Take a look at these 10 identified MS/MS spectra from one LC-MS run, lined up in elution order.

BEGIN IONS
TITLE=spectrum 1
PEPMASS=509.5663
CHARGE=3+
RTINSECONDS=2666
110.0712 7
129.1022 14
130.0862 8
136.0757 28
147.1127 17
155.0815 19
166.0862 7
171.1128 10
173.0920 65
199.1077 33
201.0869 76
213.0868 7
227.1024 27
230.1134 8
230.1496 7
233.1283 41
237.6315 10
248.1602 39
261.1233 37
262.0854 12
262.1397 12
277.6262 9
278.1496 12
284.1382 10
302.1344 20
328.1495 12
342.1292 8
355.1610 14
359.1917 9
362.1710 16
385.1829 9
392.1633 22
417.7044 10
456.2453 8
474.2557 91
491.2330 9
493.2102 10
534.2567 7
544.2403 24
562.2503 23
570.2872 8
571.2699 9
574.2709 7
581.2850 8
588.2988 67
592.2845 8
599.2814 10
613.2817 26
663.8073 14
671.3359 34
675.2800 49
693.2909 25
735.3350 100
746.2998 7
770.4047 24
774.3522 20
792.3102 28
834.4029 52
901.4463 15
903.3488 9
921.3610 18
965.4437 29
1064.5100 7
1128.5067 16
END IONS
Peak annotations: 735.34 -> y(6); 474.26 -> y(4); 201.09 -> b(2); 588.30 -> y(5); 173.09 -> a(2); 834.40 -> y(7); 675.28 -> b(6)-H2O; 233.13 -> PY-CO internal; 248.16 -> y(2); 261.12 -> PY internal; 671.34 -> y(6)-CH4SO; 199.11 -> TP internal; 965.44 -> y(8); 136.08 -> imm(Y); 227.10 -> PE internal; 613.28 -> y(10)++; 693.29 -> b(6); 770.40 -> y(7)-CH4SO; 544.24 -> b(5)-H2O; 562.25 -> b(5); 392.16 -> PYM internal; 302.13 -> b(3); 774.35 -> b(7)-H2O; 147.11 -> y(1); 1128.51 -> y(9); 362.17 -> TPY internal; 901.45 -> y(8)-CH4SO; 129.10 -> y(1)-H2O; 663.81 -> y(11)++; 328.15 -> ETP internal; 262.09 -> M[Oxidation]N internal; 171.11 -> TP-CO internal; 493.21 -> TPYM internal; 417.70 -> y(7)++; 237.63 -> y(4)++; 571.27 -> y(5)-NH3; 491.23 -> PYMV internal; 359.19 -> y(3)-H2O; 456.25 -> y(4)-H2O; 130.09 -> y(1)-NH3; 570.29 -> y(5)-H2O; 581.29 -> y(10)-CH4SO++; 534.26 -> a(5); 1064.51 -> y(9)-CH4SO; 230.15 -> y(2)-H2O
Rank 1: AETPYMVM[Oxidation]NPETK
How sure: confident, 99%
Calculated mass: 1525.6793 Da | Species: Homo sapiens | Observed mass: 1525.677 Da

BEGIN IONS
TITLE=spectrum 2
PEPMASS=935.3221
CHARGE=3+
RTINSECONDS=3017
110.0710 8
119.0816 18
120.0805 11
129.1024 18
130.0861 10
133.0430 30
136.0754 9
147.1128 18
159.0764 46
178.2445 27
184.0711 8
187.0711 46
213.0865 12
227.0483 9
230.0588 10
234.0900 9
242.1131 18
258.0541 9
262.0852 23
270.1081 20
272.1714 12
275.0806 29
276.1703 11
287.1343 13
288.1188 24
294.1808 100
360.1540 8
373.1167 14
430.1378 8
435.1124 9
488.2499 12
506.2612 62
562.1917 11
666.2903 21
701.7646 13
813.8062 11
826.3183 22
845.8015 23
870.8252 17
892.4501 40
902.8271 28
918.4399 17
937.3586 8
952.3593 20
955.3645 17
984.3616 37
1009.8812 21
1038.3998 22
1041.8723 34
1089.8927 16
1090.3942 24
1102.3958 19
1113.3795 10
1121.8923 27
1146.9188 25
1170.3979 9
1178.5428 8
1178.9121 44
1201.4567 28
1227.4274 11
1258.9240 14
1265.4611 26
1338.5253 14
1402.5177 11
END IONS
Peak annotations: 294.18 -> y(2); 506.26 -> y(4); 159.08 -> a(2); 187.07 -> b(2); 1178.91 -> y(17)++; 984.36 -> y(14)++; 1041.87 -> y(15)++; 133.04 -> imm(C(cam)); 275.08 -> C[Carbamidomethyl]N internal; 902.83 -> y(13)++; 1201.46 -> y(9)-CH4SO; 1121.89 -> y(16)++; 1265.46 -> y(9); 1146.92 -> y(17)-CH4SO++; 288.12 -> b(3); 1090.39 -> y(16)-CH4SO++ isotope; 845.80 -> y(12)++; 262.09 -> TC[Carbamidomethyl] internal; 826.32 -> y(6); 1038.40 -> y(8)-CH4SO; 1009.88 -> y(15)-CH4SO++; 666.29 -> y(5); 270.11 -> b(3)-H2O; 952.36 -> y(14)-CH4SO++; 1102.40 -> y(8); 147.11 -> y(1); 129.10 -> y(1)-H2O; 870.83 -> y(13)-CH4SO++; 955.36 -> y(7); 1089.89 -> y(16)-CH4SO++; 1338.53 -> y(10)-CH4SO; 373.12 -> C[Carbamidomethyl]PD internal; 1258.92 -> y(18)++; 701.76 -> y(10)++; 213.09 -> PD internal; 488.25 -> y(4)-H2O; 120.08 -> imm(F); 1402.52 -> y(10); 276.17 -> y(2)-H2O; 562.19 -> b(5); 813.81 -> y(12)-CH4SO++; 1113.38 -> y(16)-NH3++; 130.09 -> y(1)-NH3; 234.09 -> TC[Carbamidomethyl]-CO internal; 435.11 -> C[Carbamidomethyl]NC[Carbamidomethyl] internal; 136.08 -> imm(Y); 1170.40 -> y(17)-NH3++; 110.07 -> imm(H); 360.15 -> PDF internal; 430.14 -> b(4)-H2O; 937.36 -> y(7)-H2O
Rank 1: DATC[Carbamidomethyl]NC[Carbamidomethyl]DYNC[Carbamidomethyl]QHYM[Oxidation]EC[Carbamidomethyl]C[Carbamidomethyl]PDFK
How sure: confident, 99%
Calculated mass: 2802.9536 Da | Species: Homo sapiens | Observed mass: 2802.944 Da

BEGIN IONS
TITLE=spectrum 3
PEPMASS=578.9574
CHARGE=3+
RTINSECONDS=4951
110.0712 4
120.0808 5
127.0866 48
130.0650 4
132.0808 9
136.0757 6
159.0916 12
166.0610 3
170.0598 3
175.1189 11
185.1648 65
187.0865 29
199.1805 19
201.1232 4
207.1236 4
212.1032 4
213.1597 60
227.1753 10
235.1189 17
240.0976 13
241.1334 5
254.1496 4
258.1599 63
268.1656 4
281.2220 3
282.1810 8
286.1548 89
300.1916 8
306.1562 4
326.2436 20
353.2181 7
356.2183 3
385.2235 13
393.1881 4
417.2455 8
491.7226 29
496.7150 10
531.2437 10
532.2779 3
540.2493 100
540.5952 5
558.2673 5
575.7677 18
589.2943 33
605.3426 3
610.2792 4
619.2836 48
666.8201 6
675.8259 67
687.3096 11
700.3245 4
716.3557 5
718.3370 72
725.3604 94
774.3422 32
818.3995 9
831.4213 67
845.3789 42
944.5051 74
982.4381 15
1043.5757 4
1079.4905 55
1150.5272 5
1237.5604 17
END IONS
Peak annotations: 540.25 -> y(9)++; 725.36 -> y(13)++; 286.15 -> b(2); 675.83 -> y(12)++; 185.16 -> VI-CO internal; 258.16 -> a(2); 213.16 -> VI internal; 1079.49 -> y(9); 619.28 -> y(11)++; 845.38 -> y(7); 774.34 -> y(6); 491.72 -> y(8)++; 575.77 -> y(10)++; 1237.56 -> y(11); 235.12 -> PH internal; 982.44 -> y(8); 385.22 -> b(3); 159.09 -> imm(W); 175.12 -> y(1); 687.31 -> y(5); 531.24 -> y(9)-H2O++; 818.40 -> y(14)++; 282.18 -> VIS-H2O internal; 300.19 -> VIS internal; 666.82 -> y(12)-H2O++; 136.08 -> imm(Y); 558.27 -> y(4); 1150.53 -> y(10); 716.36 -> y(13)-H2O++; 110.07 -> imm(H); 610.28 -> y(11)-H2O++; 207.12 -> PH-CO internal; 306.16 -> APH internal; 393.19 -> SAPH internal; 201.12 -> IS internal
Rank 1: VWVISAPHASEGYYR
How sure: confident, 99%
Calculated mass: 1733.8526 Da | Species: Homo sapiens | Observed mass: 1733.850 Da

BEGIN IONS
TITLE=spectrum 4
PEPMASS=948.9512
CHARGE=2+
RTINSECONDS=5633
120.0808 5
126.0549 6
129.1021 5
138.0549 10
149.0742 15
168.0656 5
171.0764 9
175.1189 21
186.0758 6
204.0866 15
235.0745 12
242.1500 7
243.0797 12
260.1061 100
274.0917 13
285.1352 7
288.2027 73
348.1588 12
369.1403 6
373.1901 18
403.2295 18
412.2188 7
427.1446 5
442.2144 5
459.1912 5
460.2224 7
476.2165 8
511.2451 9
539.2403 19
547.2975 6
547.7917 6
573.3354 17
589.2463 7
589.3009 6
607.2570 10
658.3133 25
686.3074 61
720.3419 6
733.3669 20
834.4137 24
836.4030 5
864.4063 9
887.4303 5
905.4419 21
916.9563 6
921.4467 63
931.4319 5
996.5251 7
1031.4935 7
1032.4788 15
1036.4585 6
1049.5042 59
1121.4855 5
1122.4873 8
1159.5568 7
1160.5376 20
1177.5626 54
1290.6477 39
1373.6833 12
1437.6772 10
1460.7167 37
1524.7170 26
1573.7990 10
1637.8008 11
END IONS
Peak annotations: 260.11 -> b(2); 288.20 -> y(2); 921.45 -> y(8); 1049.50 -> y(9); 1177.56 -> y(10); 1290.65 -> y(11); 1460.72 -> y(13)-CH4SO; 1524.72 -> y(13); 834.41 -> y(7); 175.12 -> y(1); 733.37 -> y(6); 1160.54 -> y(10)-NH3; 373.19 -> b(3); 403.23 -> y(3); 573.34 -> y(5); 1032.48 -> y(9)-NH3; 348.16 -> ISM[Oxidation] internal; 235.07 -> SM[Oxidation] internal; 243.08 -> b(2)-NH3; 1373.68 -> y(12)-CH4SO; 1637.80 -> y(14); 1437.68 -> y(12); 607.26 -> b(5); 1573.80 -> y(14)-CH4SO; 476.22 -> QISM[Oxidation] internal; 589.25 -> b(5)-H2O; 1159.56 -> y(10)-H2O; 1031.49 -> y(9)-H2O; 460.22 -> b(4); 242.15 -> QI internal; 720.34 -> b(6); 916.96 -> precursor-CH4SO++; 442.21 -> b(4)-H2O
Rank 1: MQISM[Oxidation]LQQSTC[Carbamidomethyl]GLDLR
How sure: confident, 99%
Calculated mass: 1895.8903 Da | Species: Homo sapiens | Observed mass: 1895.888 Da

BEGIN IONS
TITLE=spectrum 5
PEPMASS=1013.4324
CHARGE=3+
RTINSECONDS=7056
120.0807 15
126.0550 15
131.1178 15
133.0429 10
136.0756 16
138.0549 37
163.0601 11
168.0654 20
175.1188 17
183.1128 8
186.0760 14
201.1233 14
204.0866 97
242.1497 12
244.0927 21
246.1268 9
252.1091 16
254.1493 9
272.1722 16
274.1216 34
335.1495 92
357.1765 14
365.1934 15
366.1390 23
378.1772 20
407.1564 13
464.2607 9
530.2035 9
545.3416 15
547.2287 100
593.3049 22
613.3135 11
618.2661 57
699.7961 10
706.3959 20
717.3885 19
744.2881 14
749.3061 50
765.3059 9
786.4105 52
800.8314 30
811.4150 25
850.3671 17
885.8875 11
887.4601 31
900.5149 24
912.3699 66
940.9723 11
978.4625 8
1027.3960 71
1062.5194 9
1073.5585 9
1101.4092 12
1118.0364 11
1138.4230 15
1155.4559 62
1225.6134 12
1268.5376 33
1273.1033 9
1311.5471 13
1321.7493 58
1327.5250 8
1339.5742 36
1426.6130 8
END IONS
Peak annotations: 547.23 -> y(4); 335.15 -> y(2); 1027.40 -> y(8); 912.37 -> y(7); 1155.46 -> y(9); 618.27 -> y(5); 749.31 -> y(6); 1339.57 -> y(11); 274.12 -> b(2); 1268.54 -> y(10); 800.83 -> b(14)++; 244.09 -> DQ internal; 850.37 -> b(15)++; 175.12 -> y(1); 136.08 -> imm(Y); 1138.42 -> y(9)-NH3; 201.12 -> IS internal; 357.18 -> LQD internal; 407.16 -> QDY internal; 1311.55 -> b(11); 1101.41 -> b(9); 242.15 -> LQ internal; 885.89 -> b(16)++; 699.80 -> b(12)++; 133.04 -> imm(C(cam)); 246.13 -> a(2); 530.20 -> y(4)-NH3; 765.31 -> b(13)++; 183.11 -> IS-H2O internal
Rank 1: LC[Carbamidomethyl]ADQEC[Carbamidomethyl]SHPISMAVALQDYMAPDC[Carbamidomethyl]R
How sure: confident, 99%
Calculated mass: 3037.2861 Da | Species: Homo sapiens | Observed mass: 3037.275 Da

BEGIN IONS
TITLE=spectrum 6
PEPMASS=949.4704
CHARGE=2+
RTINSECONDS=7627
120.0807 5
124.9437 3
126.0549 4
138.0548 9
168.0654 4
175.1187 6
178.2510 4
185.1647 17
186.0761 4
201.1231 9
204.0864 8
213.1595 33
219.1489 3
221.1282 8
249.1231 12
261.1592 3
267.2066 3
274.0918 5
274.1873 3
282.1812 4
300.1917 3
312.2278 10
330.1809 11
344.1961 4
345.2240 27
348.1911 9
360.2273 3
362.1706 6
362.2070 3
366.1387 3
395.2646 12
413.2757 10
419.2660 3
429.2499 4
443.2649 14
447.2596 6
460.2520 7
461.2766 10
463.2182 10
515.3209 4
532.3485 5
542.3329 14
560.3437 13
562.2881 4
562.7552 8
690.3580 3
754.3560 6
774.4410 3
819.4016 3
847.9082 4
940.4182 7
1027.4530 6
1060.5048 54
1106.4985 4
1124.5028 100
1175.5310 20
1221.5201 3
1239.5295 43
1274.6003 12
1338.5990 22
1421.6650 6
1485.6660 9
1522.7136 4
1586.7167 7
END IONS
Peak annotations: 1124.50 -> y(10); 1060.50 -> y(10)-CH4SO; 1239.53 -> y(11); 213.16 -> b(2); 345.22 -> y(3); 1338.60 -> y(12); 1175.53 -> y(11)-CH4SO; 185.16 -> a(2); 542.33 -> b(5)-H2O; 560.34 -> b(5); 249.12 -> TF internal; 395.26 -> b(4)-H2O; 1274.60 -> y(12)-CH4SO; 330.18 -> VTF-H2O internal; 413.28 -> b(4); 312.23 -> b(3); 463.22 -> TFVD internal; 348.19 -> VTF internal; 1485.67 -> y(13); 201.12 -> VT internal; 562.76 -> y(10)++; 221.13 -> TF-CO internal; 460.25 -> y(4); 940.42 -> y(8); 1586.72 -> y(14); 1027.45 -> y(9); 447.26 -> VVTF internal; 175.12 -> y(1); 1421.67 -> y(13)-CH4SO; 362.17 -> FVD internal; 754.36 -> y(6); 120.08 -> imm(F); 532.35 -> a(5); 1522.71 -> y(14)-CH4SO; 1106.50 -> y(10)-H2O; 282.18 -> VVT-H2O internal; 690.36 -> y(6)-CH4SO; 819.40 -> y(7)-CH4SO; 274.19 -> y(2); 774.44 -> b(7); 300.19 -> VVT internal; 1221.52 -> y(11)-H2O
Rank 1: LVVTFVDPSGEFM[Oxidation]DAVR
How sure: confident, 99%
Calculated mass: 1896.9292 Da | Species: Homo sapiens | Observed mass: 1896.926 Da

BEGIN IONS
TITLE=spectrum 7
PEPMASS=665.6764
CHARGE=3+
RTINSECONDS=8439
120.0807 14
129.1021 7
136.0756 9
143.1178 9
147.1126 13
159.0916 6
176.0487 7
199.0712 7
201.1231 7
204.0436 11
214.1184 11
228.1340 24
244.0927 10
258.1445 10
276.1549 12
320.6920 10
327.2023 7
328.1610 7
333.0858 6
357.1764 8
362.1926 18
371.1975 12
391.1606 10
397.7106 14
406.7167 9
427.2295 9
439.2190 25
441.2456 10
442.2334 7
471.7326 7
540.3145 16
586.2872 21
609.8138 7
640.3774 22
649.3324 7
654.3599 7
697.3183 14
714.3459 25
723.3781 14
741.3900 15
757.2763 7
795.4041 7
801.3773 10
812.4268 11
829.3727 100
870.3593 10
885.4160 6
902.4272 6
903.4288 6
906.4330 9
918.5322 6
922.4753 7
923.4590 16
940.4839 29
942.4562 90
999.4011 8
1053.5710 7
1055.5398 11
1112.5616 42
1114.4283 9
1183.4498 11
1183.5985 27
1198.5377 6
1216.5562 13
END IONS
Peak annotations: 829.37 -> y(6); 942.46 -> y(7); 1112.56 -> y(9); 940.48 -> b(10); 1183.60 -> y(10); 439.22 -> y(3); 714.35 -> y(5); 228.13 -> b(2); 586.29 -> y(4); 923.46 -> b(10)-NH3; 540.31 -> b(5); 741.39 -> b(7); 120.08 -> imm(F); 723.38 -> b(7)-H2O; 697.32 -> y(5)-NH3; 147.11 -> y(1); 276.15 -> y(2); 214.12 -> NV internal; 1055.54 -> y(8); 812.43 -> b(8); 391.16 -> DQF internal; 441.25 -> b(4); 244.09 -> DQ internal; 258.14 -> y(2)-H2O; 136.08 -> imm(Y); 427.23 -> NVNV internal; 357.18 -> LDQ internal; 129.10 -> y(1)-H2O; 795.40 -> b(8)-NH3; 922.48 -> b(10)-H2O; 654.36 -> b(6); 1053.57 -> b(11); 471.73 -> y(7)++; 327.20 -> b(3); 328.16 -> NVN internal
Rank 1: INVNVNSAAGLLDQFYEK
How sure: confident, 99%
Calculated mass: 1994.0109 Da | Species: Homo sapiens | Observed mass: 1994.007 Da

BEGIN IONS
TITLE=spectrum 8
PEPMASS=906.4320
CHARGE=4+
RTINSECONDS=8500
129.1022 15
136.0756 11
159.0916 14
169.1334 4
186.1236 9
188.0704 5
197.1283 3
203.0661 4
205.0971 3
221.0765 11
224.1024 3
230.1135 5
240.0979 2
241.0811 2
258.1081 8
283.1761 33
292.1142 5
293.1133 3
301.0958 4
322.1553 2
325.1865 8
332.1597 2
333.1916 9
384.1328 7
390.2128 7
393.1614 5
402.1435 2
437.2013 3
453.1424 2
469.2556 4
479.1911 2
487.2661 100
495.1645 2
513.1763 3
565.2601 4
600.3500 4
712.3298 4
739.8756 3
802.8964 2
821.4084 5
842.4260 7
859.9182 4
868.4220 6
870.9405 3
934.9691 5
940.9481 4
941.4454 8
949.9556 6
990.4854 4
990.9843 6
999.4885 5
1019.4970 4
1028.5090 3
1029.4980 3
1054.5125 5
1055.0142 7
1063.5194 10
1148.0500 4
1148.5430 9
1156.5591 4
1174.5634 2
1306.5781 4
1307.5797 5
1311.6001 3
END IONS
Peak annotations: 487.27 -> y(4); 283.18 -> PGK internal; 159.09 -> imm(W); 136.08 -> imm(Y); 1063.52 -> b(19)++; 333.19 -> y(2); 186.12 -> GK internal; 1148.54 -> y(10); 258.11 -> b(2); 941.45 -> b(17)-NH3++; 325.19 -> PVQ internal; 1055.01 -> b(19)-NH3++; 390.21 -> y(3); 990.98 -> b(18)-NH3++; 949.96 -> b(17)++; 868.42 -> b(16)++; 999.49 -> b(18)++; 230.11 -> a(2); 1054.51 -> b(19)-H2O++; 712.33 -> b(6)-NH3; 1019.50 -> y(9); 1148.05 -> b(20)-NH3++; 940.95 -> b(17)-H2O++; 1156.56 -> b(20)++; 469.26 -> y(4)-H2O; 990.49 -> b(18)-H2O++; 600.35 -> y(5); 169.13 -> PV-CO internal; 565.26 -> b(5)-NH3; 293.11 -> YE internal; 1028.51 -> b(9); 1311.60 -> y(11); 197.13 -> PV internal; 437.20 -> b(4)-NH3; 205.10 -> y(1); 240.10 -> b(2)-H2O; 479.19 -> WYE internal; 453.14 -> YEC[Carbamidomethyl] internal; 241.08 -> b(2)-NH3
Rank 1: QEPVQFGEIGGHTQINYVQWYEC[Carbamidomethyl]GTTIPGKW
How sure: fairly confident, 90%
Calculated mass: 3621.6987 Da | Species: Homo sapiens | Observed mass: 3621.699 Da

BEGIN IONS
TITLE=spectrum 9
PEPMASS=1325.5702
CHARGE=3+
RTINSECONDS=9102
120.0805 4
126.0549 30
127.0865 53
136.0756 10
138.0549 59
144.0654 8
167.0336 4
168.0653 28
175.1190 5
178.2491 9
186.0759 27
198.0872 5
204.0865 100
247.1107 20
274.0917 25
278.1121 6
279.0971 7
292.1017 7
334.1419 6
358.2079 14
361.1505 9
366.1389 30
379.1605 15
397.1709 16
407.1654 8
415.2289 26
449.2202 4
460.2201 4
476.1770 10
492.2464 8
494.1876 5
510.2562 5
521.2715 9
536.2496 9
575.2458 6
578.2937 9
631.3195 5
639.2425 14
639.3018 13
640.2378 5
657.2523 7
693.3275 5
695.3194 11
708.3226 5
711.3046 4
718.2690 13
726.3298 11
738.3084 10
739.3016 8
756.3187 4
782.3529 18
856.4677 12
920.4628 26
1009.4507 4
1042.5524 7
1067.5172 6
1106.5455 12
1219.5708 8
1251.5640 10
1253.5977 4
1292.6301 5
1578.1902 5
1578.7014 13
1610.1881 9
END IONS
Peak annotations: 920.46 -> y(7); 639.24 -> b(5)-H2O; 1578.70 -> y(25)-CH4SO++ isotope; 856.47 -> y(7)-CH4SO; 1106.55 -> y(8); 695.32 -> y(5); 136.08 -> imm(Y); 738.31 -> b(6)-H2O; 1251.56 -> y(19)++; 1610.19 -> y(25)++; 1219.57 -> y(19)-CH4SO++; 739.30 -> b(6)-NH3; 1042.55 -> y(8)-CH4SO; 279.10 -> b(2); 657.25 -> b(5); 631.32 -> y(5)-CH4SO; 175.12 -> y(1); 1578.19 -> y(25)-CH4SO++; 1292.63 -> y(9); 756.32 -> b(6); 120.08 -> imm(F)
Rank 1: YDYNTVPFNEDDPM[Oxidation]SWTEDYLAWWPKPM[Oxidation]EFR
How sure: fairly confident, 90%
Calculated mass: 3973.6916 Da | Species: Homo sapiens | Observed mass: 3973.689 Da

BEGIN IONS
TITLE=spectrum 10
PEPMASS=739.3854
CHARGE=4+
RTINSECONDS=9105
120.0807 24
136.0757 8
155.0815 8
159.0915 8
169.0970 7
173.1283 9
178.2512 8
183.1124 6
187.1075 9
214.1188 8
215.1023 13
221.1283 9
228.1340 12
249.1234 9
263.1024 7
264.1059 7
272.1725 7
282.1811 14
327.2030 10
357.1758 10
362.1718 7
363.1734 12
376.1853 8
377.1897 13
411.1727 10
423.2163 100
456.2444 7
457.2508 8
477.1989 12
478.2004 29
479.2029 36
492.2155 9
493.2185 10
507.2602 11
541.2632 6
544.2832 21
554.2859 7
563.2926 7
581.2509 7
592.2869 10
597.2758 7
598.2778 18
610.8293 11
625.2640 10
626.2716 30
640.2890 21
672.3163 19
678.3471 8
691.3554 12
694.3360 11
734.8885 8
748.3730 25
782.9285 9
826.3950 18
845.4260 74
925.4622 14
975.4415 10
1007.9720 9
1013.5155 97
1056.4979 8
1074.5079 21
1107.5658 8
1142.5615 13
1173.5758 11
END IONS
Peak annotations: 423.22 -> y(8)++; 1013.52 -> y(10); 845.43 -> y(8); 748.37 -> y(7); 120.08 -> imm(F); 544.28 -> y(5); 1074.51 -> b(10); 1142.56 -> y(11); 691.36 -> y(6); 228.13 -> QV internal; 1173.58 -> b(11); 507.26 -> y(10)++; 357.18 -> EQV internal; 975.44 -> b(9); 327.20 -> LVN internal; 221.13 -> a(2); 249.12 -> b(2); 214.12 -> VN internal; 1056.50 -> b(10)-H2O; 155.08 -> PG internal; 457.25 -> y(4); 272.17 -> y(2); 169.10 -> PA internal; 456.24 -> VNLE internal; 541.26 -> PSEQV internal
Rank 1: FTPSEQVEGVVVTLVNLEPAPGFSANPR
How sure: fairly confident, 90%
Calculated mass: 2953.5185 Da | Species: Homo sapiens | Observed mass: 2953.512 Da

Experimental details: The sample comes from Homo sapiens. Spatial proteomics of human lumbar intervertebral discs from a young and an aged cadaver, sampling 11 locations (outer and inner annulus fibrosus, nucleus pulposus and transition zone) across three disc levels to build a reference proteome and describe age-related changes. Pulverised disc tissue extracted with 4M GuHCl, ethanol precipitated, reduced/alkylated, trypsin/LysC digested, high-pH reversed-phase fractionated into 4 fractions; nanoLC C18 50 cm, Orbitrap Fusion Lumos, positive DDA, HCD, label-free MaxQuant LFQ. The sample: material: intervertebral disc; extract: 4M guanidine hydrochloride extract, tryptic peptides; fraction: high pH reversed-phase fraction 2. Cleaved with trypsin. Recorded with HCD fragmentation (instrument: Orbitrap Fusion Lumos).